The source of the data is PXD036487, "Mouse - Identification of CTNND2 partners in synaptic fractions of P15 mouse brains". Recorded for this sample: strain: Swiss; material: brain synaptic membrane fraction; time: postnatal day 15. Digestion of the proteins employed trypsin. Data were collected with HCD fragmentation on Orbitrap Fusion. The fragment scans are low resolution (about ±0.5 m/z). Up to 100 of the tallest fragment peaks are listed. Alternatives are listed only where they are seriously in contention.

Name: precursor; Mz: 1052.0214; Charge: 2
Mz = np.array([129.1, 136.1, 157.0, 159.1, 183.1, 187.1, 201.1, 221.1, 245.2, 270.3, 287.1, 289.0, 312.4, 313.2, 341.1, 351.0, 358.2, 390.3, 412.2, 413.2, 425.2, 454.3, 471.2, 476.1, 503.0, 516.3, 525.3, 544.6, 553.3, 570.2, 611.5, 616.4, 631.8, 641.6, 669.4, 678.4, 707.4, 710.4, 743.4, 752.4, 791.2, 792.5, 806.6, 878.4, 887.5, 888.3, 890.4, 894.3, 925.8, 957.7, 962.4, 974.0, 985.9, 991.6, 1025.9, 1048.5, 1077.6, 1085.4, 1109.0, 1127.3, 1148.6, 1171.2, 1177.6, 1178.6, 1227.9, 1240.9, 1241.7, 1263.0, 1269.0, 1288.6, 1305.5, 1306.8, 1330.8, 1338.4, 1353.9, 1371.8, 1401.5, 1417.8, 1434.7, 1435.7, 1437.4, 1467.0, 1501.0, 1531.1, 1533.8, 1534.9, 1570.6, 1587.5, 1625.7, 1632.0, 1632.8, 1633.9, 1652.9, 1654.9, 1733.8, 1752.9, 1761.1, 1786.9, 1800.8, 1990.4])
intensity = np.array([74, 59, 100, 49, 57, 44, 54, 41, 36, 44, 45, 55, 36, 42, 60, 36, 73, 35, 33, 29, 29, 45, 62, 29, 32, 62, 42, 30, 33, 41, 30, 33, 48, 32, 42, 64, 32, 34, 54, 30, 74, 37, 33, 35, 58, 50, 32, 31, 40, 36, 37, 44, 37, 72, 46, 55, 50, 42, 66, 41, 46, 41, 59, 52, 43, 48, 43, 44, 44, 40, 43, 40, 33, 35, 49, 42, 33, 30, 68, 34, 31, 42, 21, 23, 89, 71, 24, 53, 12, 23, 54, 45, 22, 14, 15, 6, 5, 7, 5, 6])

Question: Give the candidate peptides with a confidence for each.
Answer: GNDAIVVEQWTVIEGCEIK
Match confidence: confident, 99%
Close rivals: none found

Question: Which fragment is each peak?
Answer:
678.4	y6
890.4	y8
991.6	y9
1177.6	y10
1434.7	y12
1533.8	y13
1632.8	y14
287.1	b3
358.2	b4
471.2	b5
570.2	b6
669.4	b7
129.1	y1-H2O
341.1	b4-NH3
454.3	b5-NH3
553.3	b6-NH3
159.1	imm(W)
1178.6	y10 iso1
1435.7	y12 iso1
1534.9	y13 iso1
1633.9	y14 iso1

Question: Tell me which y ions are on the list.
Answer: y6, y8, y9, y10, y12, y13 and y14.

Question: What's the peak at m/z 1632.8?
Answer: At m/z 1632.8: y14, corresponding to the last 14 residues (VVEQWTVIEGCEIK), charge 1+.

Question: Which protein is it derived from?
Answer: Raftlin-2 (Rftn2, Q8CHX7), residues 336 to 354.

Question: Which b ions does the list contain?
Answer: b3, b4, b5, b6 and b7.